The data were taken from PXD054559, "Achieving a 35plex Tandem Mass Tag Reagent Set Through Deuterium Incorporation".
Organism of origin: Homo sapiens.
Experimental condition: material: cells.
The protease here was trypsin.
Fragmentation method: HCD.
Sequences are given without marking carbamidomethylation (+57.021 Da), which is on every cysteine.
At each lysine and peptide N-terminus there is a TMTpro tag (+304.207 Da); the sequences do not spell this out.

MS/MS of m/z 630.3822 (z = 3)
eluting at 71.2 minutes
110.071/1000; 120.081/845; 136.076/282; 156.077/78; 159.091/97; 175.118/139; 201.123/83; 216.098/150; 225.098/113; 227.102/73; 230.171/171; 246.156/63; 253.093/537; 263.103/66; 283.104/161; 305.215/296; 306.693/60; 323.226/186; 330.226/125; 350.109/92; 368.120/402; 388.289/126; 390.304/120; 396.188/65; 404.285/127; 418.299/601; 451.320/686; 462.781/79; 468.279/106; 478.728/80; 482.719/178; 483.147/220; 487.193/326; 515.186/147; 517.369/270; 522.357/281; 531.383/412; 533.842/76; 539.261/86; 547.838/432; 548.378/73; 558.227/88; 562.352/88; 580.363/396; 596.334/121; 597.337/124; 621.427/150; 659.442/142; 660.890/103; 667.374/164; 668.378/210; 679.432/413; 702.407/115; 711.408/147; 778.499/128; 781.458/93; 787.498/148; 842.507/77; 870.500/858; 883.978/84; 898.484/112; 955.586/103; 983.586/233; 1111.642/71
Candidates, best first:
#1 ILQD[-18.0106]GGLQVVEK (85%)
PTMs: dehydration on D4 | Formula: C73[13C]14H147N17[15N]4O24 | Monoisotopic mass: 1888.1279 Da | Matched intensity: 35% | Backbone bonds with an ion: 9 of 11 | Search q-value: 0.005 | From protein: D-3-phosphoglycerate dehydrogenase (PHGDH, O43175) | Protein's organism: Homo sapiens | Order not shown by the fragments: D4-G6
Peak assignments:
110.071/1000 ?; 120.081/845 ?; 136.076/282 ?; 156.077/78 ?; 159.091/97 ?; 175.118/139 ?; 201.123/83 ?; 216.098/150 ?; 225.098/113 ?; 227.102/73 ?; 230.171/171 ?; 246.156/63 ?; 253.093/537 ?; 263.103/66 ?; 283.104/161 int(QD[-18.0106]G); 305.215/296 whole tag; 306.693/60 ?; 323.226/186 ?; 330.226/125 ?; 350.109/92 ?; 368.120/402 ?; 388.289/126 ?; 390.304/120 a1; 396.188/65 int(LQD[-18.0106]G); 404.285/127 ?; 418.299/601 b1; 451.320/686 y1; 462.781/79 ?; 468.279/106 ?; 478.728/80 ?; 482.719/178 ?; 483.147/220 ?; 487.193/326 ?; 515.186/147 ?; 517.369/270 ?; 522.357/281 ?; 531.383/412 b2; 533.842/76 ?; 539.261/86 ?; 547.838/432 ?; 548.378/73 ?; 558.227/88 ?; 562.352/88 y2-H2O; 580.363/396 y2; 596.334/121 ?; 597.337/124 ?; 621.427/150 ?; 659.442/142 b3; 660.890/103 ?; 667.374/164 ?; 668.378/210 ?; 679.432/413 y3; 702.407/115 ?; 711.408/147 ?; 778.499/128 y4; 781.458/93 ?; 787.498/148 ?; 842.507/77 a6; 870.500/858 b6; 883.978/84 ?; 898.484/112 ?; 955.586/103 a7; 983.586/233 b7; 1111.642/71 b8